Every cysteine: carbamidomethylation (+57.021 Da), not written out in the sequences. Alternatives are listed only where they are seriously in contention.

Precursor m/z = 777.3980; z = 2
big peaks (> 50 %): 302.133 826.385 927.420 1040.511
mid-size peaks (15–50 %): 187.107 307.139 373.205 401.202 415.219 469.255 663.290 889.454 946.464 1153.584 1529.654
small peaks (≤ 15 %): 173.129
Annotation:
927.42 y9
302.13 b3
1040.51 y10
826.39 y8
1153.58 y11
469.26 y3
373.21 a4
401.20 b4
415.22 SDVI internal
187.11 b2
Call: VSDVILTGGGADFFR
Confidence: very strong
Could also be: nothing close
Mods: none; Monoisotopic mass: 1552.7886 Da; Explained intensity: 79%; Cleavages seen: 7 of 14; Neutral mass: 1552.781 Da; Order not shown by the fragments: V1-S2, G8-D12, F13-R15

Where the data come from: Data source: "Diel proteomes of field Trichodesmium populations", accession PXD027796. Conditions of this sample: organism: Trichodesmium; material: colonies of mixed morphology; setting: open ocean surface, subtropical Atlantic; extract: SDS protein extract, tryptic digest. The proteins had been digested by trypsin. These spectra were measured on Q Exactive HF.